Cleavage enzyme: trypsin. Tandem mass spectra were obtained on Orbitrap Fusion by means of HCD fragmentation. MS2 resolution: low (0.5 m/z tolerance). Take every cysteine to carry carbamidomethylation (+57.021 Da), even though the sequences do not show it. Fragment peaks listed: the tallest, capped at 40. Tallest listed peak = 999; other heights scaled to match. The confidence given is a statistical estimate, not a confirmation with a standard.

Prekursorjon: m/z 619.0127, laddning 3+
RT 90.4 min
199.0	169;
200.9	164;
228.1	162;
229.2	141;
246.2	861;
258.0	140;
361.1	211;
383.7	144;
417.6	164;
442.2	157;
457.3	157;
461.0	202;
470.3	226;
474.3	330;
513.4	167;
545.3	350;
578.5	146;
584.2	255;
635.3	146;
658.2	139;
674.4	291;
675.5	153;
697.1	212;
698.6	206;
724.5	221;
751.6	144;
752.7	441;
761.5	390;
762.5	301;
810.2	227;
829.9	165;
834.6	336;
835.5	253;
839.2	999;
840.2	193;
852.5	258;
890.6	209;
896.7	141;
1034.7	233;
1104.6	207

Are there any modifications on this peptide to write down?
The answer is no.

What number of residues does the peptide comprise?
Length: 18 residues.

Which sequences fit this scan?
LPIGLGSLTIESEALDAR
Confidence: secure
Lower-ranked matches: none

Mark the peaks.
y2 (246.2) | y3 (361.1) | y4-NH3 (457.3) | y4 (474.3) | y5 (545.3) | y6 (674.4) | y6 13C (675.5) | b8 (751.6) | y7 (761.5) | b9-H2O (834.6) | b9 (852.5) | y8 (890.6) | y10 (1104.6)